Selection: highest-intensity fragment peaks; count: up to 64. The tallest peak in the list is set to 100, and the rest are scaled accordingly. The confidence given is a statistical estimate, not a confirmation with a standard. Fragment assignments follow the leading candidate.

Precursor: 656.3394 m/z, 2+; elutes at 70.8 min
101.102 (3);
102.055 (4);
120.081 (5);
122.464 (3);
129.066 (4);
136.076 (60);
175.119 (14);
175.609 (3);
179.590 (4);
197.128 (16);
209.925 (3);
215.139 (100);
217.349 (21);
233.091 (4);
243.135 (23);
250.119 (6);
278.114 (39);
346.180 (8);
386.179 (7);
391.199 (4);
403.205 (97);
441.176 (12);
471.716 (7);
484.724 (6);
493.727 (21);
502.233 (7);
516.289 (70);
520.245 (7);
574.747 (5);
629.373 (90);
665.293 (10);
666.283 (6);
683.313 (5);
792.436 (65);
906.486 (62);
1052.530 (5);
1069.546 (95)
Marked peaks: a1+ = 102.055; immonium Y = 136.076; y1+ = 175.119; a2+ = 215.139; b2+ = 243.135; int YN-CO = 250.119; int YN = 278.114; y3+ = 346.180; y4-NH3+ = 386.179; int IYN = 391.199; y4+ = 403.205; int YNY = 441.176; b4-H2O+ = 502.233; y5+ = 516.289; b4+ = 520.245; y6+ = 629.373; b5-H2O+ = 665.293; b5-NH3+ = 666.283; b5+ = 683.313; y7+ = 792.436; y8+ = 906.486; y9-NH3+ = 1052.530; y9+ = 1069.546
Shortlist: {"EIYNYLIGGNR": 0.99}
Chemical formula: C59H90N16O18
Error: +1.8 ppm
Intensity explained: 88%
Protein match: Tyrosine-protein kinase receptor TYRO3 (TYRO3, Q06418)
Taxon: Homo sapiens

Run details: Material from Homo sapiens was analysed. Sample details: extract: MHC class I immunoprecipitated peptides. Protease: none. For these measurements the instrument was orbitrap.